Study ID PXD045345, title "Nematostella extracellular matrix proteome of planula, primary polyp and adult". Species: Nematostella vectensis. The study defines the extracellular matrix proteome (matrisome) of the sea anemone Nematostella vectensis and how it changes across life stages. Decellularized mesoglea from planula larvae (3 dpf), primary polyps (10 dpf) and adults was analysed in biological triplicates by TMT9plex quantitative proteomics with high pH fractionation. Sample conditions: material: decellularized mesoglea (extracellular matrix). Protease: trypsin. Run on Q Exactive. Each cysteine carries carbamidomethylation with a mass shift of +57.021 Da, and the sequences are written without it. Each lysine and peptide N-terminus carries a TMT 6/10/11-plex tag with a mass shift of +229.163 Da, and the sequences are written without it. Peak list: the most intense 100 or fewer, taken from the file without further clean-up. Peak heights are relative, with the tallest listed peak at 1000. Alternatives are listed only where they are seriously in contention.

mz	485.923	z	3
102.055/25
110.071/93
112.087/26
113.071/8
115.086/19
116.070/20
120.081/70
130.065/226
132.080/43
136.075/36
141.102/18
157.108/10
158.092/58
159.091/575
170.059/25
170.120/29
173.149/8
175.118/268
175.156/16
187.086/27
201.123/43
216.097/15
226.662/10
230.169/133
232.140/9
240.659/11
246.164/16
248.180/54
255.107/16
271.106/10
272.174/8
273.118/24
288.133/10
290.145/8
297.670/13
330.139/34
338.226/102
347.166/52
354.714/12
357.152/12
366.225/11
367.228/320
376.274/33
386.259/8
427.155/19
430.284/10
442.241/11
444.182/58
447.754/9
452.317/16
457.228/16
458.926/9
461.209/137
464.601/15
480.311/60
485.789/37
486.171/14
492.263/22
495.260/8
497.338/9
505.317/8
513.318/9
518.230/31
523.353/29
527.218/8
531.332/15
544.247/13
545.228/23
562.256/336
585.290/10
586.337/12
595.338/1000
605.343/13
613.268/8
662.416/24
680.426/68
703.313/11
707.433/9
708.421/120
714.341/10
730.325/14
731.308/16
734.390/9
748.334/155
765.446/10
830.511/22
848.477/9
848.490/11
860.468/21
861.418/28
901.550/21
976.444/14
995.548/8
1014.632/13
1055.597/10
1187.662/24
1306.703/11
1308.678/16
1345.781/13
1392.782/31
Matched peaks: 595.338 b3, 159.091 immonium W, 562.256 y5, 367.228 b1, 175.118 y1, 748.334 y6, 461.209 y4, 230.169 intact tag, 708.421 b4, 110.071 immonium H, 680.426 a4, 480.311 b2, 444.182 y4-NH3, 158.092 y1-NH3, 347.166 y3, 330.139 y3-NH3, 861.418 y7, 112.087 immonium R-NH3, 273.118 y2-NH3, 545.228 y5-NH3, 452.317 a2, 731.308 y6-NH3, 216.097 int. TN, 976.444 y8, 730.325 y6-H2O, 544.247 y5-H2O, 354.714 b4 2+, 240.659 b2 2+, 157.108 y1-H2O, 288.133 int. WT, 447.754 b5 2+, 995.548 b6, 290.145 y2
Call: HIDIWTNGDR - 99%
Mods: only the fixed ones
Chemical formula: C61[13C]4H99N18[15N]O19
Calculated mass: 1454.7469 Da
Cleavages seen: 9 of 9
Protein match: Peptidase M12B domain-containing protein (NEMVEDRAFT_v1g224918, A7TBN6)
Residues: 85-94
Protein's organism: Nematostella vectensis
Measured neutral mass: 1454.747 Da
Residues the ladder does not order: none